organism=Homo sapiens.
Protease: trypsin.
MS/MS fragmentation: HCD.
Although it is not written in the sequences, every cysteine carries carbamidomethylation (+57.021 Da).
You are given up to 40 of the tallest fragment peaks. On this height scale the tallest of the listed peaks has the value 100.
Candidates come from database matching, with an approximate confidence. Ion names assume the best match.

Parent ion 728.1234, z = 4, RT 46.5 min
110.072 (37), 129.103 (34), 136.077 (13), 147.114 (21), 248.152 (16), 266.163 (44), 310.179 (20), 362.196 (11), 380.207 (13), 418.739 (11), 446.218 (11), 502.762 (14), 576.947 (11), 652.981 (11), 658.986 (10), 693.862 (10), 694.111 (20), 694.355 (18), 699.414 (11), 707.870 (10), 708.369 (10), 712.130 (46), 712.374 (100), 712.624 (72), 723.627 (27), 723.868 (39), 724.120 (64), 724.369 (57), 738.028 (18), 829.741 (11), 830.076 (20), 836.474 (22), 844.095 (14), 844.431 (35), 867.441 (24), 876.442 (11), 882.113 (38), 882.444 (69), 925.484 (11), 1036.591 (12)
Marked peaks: 147.114 = y(1); 310.179 = y(2); 699.414 = y(5); 836.474 = y(6); 418.739 = y(6)(2+); 1036.591 = y(8); 844.095 = y(21)(3+); 882.113 = y(22)(3+); 693.862 = y(23)(4+); 266.163 = b(2); 380.207 = b(3); 446.218 = b(7)(2+); 502.762 = b(8)(2+); 658.986 = b(17)(3+); 829.741 = b(21)(3+); 867.441 = b(22)(3+); 129.103 = y(1)-H2O; 248.152 = b(2)-H2O; 362.196 = b(3)-H2O; 712.130 = parent-CH4SO(4+); 723.627 = parent-H2O(4+); 723.868 = parent-NH3(4+); 110.072 = imm(H); 136.077 = imm(Y); 694.111 = y(23)(4+) isotope; 712.374 = parent-CH4SO(4+) isotope; 712.624 = parent-CH4SO(4+) 2nd isotope; 724.120 = parent-NH3(4+) isotope; 724.369 = parent-NH3(4+) 2nd isotope; 830.076 = b(21)(3+) isotope; 844.431 = y(21)(3+) isotope; 882.444 = y(22)(3+) isotope
Peptide: HKNPYHNLM[+15.9949]HAADVTQTVHYLLYK (high)
PTMs: oxidation on M9; Theoretical neutral mass: 2908.4443 Da; Precursor error: +6.9 ppm; Bond coverage: 12 of 23; Source protein: Dual specificity calcium/calmodulin-dependent 3',5'-cyclic nucleotide phosphodiesterase 1C (PDE1C, Q14123); Protein's organism: Homo sapiens; Measured neutral mass: 2908.464 Da; Order not fixed by the main ion series: P4-N7, M9-Q16, Y20-L21